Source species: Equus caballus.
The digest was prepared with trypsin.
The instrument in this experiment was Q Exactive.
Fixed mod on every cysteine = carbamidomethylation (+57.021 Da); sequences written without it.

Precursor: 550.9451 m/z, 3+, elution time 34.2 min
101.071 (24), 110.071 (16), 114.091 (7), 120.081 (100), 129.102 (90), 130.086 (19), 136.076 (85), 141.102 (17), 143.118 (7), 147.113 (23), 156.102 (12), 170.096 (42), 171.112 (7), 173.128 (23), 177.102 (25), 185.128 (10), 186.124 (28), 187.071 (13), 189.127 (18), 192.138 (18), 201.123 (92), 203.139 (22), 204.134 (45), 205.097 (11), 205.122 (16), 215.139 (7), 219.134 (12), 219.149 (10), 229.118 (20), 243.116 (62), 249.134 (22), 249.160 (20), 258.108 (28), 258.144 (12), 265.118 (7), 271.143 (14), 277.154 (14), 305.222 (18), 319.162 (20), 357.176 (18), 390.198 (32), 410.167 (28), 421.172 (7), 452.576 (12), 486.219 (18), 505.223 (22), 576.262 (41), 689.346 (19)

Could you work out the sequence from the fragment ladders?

The precursor appears at m/z 550.9451 with charge 3+; its neutral mass is 1649.813 Da.

y series, C-terminal residue first, counted from water plus a proton (19.018):
y1 147.113: +128.095 = K
y2 204.134: +57.021 = G
y3 319.162: +115.028 = D
y4 390.198: +71.036 = A
y5 505.223: +115.025 = D
y6 576.262: +71.039 = A
y7 689.346: +113.084 = L/I
Going from the last y ion to the whole peptide (MH+): 961.47 = an unresolved gap

Series: b; read from: N-terminus; start: a proton (1.007):
b2 229.118: +228.111 = a mass that would fit D + L/I, or E + V, or M + P
b3 357.176: +128.058 = Q
b4 486.219: +129.043 = E

From b 486.219, y 689.346 and the neutral mass: 476.26 = an unresolved gap

So far the sequence reads [228.111]QE[476.26]LADADGK, with masses in place of the unread parts. Leu and Ile weigh the same, so both are written L.

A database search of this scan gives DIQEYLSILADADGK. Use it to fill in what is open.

The gap of 228.111 is DI, calculated 228.111.
The gap of 476.26 is YLSI, calculated 476.263.
Calculated mass 1649.815 Da; observed 1649.813 Da.

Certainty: 0.99
Matched peaks: {"y1 +K": 147.113, "y2 +G": 204.134, "y3 +D": 319.162, "y4 +A": 390.198, "y5 +D": 505.223, "y6 +A": 576.262, "y7 +L": 689.346, "b2 +DI": 229.118, "b3 +Q": 357.176, "b4 +E": 486.219, "y1-H2O": 129.102, "y1-NH3": 130.086, "y2-H2O": 186.124, "a2": 201.123, "internal ADA": 258.108, "internal QEY": 421.172, "imm(Q)": 101.071, "imm(Y)": 136.076}